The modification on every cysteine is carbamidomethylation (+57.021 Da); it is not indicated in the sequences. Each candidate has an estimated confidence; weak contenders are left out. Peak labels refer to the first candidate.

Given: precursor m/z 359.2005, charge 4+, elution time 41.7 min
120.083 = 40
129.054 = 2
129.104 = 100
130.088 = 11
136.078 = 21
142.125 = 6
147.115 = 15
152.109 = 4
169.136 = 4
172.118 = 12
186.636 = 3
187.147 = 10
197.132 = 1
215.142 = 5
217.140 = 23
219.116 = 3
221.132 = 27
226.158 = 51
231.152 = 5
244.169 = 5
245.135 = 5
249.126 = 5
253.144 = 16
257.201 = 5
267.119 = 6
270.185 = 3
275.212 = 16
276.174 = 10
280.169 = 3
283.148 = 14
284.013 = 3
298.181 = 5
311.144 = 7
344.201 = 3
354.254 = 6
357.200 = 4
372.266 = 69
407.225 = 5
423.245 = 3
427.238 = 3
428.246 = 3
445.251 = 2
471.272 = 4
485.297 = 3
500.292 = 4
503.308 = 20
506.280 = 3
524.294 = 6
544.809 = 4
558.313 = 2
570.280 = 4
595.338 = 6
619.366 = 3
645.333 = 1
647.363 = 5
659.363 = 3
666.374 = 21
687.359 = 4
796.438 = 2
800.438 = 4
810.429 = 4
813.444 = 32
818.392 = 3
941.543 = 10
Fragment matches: 120.083 = imm F, 129.104 = y(1)-H2O, 130.088 = y(1)-NH3, 136.078 = imm Y, 147.115 = y(1), 186.636 = y(3)²⁺, 187.147 = LT-CO internal, 197.132 = LT-H2O internal, 215.142 = LT internal, 217.140 = a(2), 221.132 = TF-CO internal, 226.158 = PK internal, 245.135 = b(2), 249.126 = TF internal, 257.201 = y(2)-H2O, 275.212 = y(2), 276.174 = FK internal, 283.148 = FY-CO internal, 311.144 = FY internal, 354.254 = y(3)-H2O, 357.200 = MPK internal, 372.266 = y(3), 407.225 = y(6)²⁺, 423.245 = FKF internal, 471.272 = y(7)²⁺, 485.297 = y(4)-H2O, 503.308 = y(4), 524.294 = TFKF internal, 544.809 = y(8)²⁺, 570.280 = KFYM internal, 595.338 = y(9)²⁺, 666.374 = y(5), 813.444 = y(6), 941.543 = y(7)
Best match: MLTFKFYMPKK, probability 0.99
Mods: none | Theoretical neutral mass: 1432.7611 Da | Mass error: +8.2 ppm | Bonds covered: 9 of 10 | Source protein: Interleukin-2 (IL2, P60568) | Location: 59-69 | Observed mass: 1432.773 Da | Stretches of unproven order: M1-L2

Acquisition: Organism(s): Homo sapiens. The protease here was trypsin. Which fragmentation method? HCD.